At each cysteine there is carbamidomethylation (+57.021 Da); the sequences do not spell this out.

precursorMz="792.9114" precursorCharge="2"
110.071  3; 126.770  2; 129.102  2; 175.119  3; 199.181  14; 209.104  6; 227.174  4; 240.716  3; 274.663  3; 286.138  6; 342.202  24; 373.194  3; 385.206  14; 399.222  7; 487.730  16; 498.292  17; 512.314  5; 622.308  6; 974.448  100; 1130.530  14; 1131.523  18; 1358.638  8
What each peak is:
175.119: y1 +R
974.448: y8
487.730: y8^2
1130.530: y10 +GV
622.308: y11^2 +I
1358.638: y12 +D
227.174: b2 +LI
342.202: b3 +D
512.314: b5 +IG
199.181: a2
286.138: int DIG
385.206: int DIGV
399.222: int IDIG
Interpretation: LIDIGVPCNNKGER, 0.90
PTMs: only the fixed ones
Bond coverage: 6 of 13
Species: Caenorhabditis elegans
Neutral mass: 1583.808 Da

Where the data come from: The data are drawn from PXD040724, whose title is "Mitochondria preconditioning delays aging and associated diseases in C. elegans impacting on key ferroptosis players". The sample under study is from Caenorhabditis elegans. Sample conditions: material: whole worms; extract: tryptic digest of worm lysate. enzyme=trypsin. Instrument used: Q Exactive.